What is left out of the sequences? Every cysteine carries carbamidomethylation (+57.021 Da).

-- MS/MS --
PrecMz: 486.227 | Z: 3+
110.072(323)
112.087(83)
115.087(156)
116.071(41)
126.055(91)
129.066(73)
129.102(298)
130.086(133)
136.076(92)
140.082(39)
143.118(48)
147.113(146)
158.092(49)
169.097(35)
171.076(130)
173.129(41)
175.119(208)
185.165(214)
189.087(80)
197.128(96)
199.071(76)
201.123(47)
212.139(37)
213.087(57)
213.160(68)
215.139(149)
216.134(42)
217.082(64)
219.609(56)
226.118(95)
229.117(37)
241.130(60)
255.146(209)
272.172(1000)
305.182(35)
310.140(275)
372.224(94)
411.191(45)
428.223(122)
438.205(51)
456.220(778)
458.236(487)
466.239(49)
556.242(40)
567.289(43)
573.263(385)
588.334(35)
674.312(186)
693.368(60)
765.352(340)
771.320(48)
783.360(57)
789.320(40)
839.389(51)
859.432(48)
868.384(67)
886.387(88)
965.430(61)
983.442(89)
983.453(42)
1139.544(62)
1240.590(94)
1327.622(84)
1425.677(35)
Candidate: ESTRPPDTN(deam)GEPR - 99%
Modifications: deamidation on N9
Monoisotopic mass: 1455.6590 Da
Intensity explained: 61%
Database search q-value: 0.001
Ion assignments:
112.09	Imm-R-NH3
158.09	y1-NH3
175.12	y1
189.09	a2
199.07	b2-H2O
213.09	int PD
217.08	b2
255.15	y2-NH3
272.17	y2
310.14	int PPD
456.22	b4-H2O
458.24	y4
466.24	int RPPD
556.24	y5-NH3
573.26	y5
674.31	y6
765.35	b7-H2O
771.32	y7-H2O
783.36	b7
868.38	y8-H2O
886.39	y8
965.43	y9-H2O
983.44	y9
1139.54	y10
1240.59	y11
1327.62	y12

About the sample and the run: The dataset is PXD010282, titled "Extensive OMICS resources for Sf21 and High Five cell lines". The study covers Spodoptera frugiperda and Trichoplusia ni. Sample conditions: strain: Sf21; material: cells; extract: tryptic peptides, high pH reversed-phase prefractionated; method: MaxQuant Andromeda peak list, HCD FTMS. Proteins were proteolysed with trypsin. Fragment m/z values are singly charged equivalents where a charge could be assigned, and as recorded otherwise.